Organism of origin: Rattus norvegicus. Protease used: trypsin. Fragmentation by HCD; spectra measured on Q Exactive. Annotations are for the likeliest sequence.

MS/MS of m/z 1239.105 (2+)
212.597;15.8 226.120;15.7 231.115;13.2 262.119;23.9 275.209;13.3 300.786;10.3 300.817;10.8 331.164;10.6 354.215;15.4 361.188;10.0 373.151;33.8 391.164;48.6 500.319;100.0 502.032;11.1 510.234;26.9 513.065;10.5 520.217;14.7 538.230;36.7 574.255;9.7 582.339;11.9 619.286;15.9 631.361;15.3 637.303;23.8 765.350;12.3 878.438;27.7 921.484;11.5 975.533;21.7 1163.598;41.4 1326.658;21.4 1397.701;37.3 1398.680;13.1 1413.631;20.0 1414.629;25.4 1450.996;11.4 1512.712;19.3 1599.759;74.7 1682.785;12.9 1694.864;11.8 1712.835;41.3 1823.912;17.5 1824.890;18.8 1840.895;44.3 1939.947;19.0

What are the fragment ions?
275.209	y(2) +KK
500.319	y(4) +PQ
631.361	y(5) +M
975.533	y(9)
1163.598	y(11) +ST
1326.658	y(12) +Y
1397.701	y(13) +A
1512.712	y(14) +D
1599.759	y(15) +S
1712.835	y(16) +L
1840.895	y(17) +Q
1939.947	y(18) +V
391.164	b(3) +EFN
538.230	b(4) +F
637.303	b(5) +V
765.350	b(6) +Q
878.438	b(7) +L
1694.864	y(16)-18
1823.912	y(17)-17
373.151	b(3)-18
520.217	b(4)-18
619.286	b(5)-18
510.234	a(4)
262.119	internal FN
361.188	internal NFV

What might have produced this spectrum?
EFNFVQLSDAYSTGSSLMPQKK (near certain)